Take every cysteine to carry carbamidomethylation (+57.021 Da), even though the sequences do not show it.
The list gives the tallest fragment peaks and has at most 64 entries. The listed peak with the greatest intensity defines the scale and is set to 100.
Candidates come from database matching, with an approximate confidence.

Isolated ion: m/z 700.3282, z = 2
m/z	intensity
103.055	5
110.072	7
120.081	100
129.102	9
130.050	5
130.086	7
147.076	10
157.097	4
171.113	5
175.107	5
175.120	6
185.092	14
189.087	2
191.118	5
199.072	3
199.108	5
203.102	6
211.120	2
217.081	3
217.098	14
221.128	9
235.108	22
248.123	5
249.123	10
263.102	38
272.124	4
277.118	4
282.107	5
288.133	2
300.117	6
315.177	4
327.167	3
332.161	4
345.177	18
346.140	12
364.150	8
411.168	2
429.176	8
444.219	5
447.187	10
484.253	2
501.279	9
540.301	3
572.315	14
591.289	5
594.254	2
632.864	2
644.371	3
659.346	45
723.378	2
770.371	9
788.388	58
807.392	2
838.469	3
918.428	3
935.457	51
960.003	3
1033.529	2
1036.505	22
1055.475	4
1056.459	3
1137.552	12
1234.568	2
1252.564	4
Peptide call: FDTTFESARPTQ (0.99)
Precursor mass error: +0.2 ppm
Explained intensity: 82%
Bond coverage: 10 of 11
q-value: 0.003
From protein: NAD-dependent protein deacylase sirtuin-6 (SIRT6, Q8N6T7)
Protein positions: 82-93
Protein's organism: Homo sapiens
Specificity: one end was not made by the enzyme
Fragment ions: y1 147.076; y2 248.123; y3 345.177; y4 501.279; y5 572.315; y6 659.346; y7 788.388; y8 935.457; y9 1036.505; y10 1137.552; b2 263.102; b3 364.150; b9 1055.475; y1-NH3 130.050; y3-H2O 327.167; y4-NH3 484.253; y7-H2O 770.371; y8-NH3 918.428; y11-H2O 1234.568; b3-H2O 346.140; b4-H2O 447.187; b5-H2O 594.254; a2 235.108; int PT-CO 171.113; int TT-CO 175.107; int TT-H2O 185.092; int DT-CO 189.087; int DT-H2O 199.072; int PT 199.108; int TT 203.102; int DT 217.081; int TF-CO 221.128; int TF 249.123; int FE 277.118; int SAR 315.177; int ESAR 444.219; immonium F 120.081

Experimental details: Source species: Homo sapiens. Sample conditions: strain: HEK293T; material: cells; treatment: paclitaxel (mitotic arrest); time: mitosis; medium: DMEM with 10% fetal bovine serum; extract: anti-FLAG immunoprecipitation, in-gel digest. Proteins were proteolysed with trypsin. Spectra were recorded on Q Exactive HF using HCD fragmentation.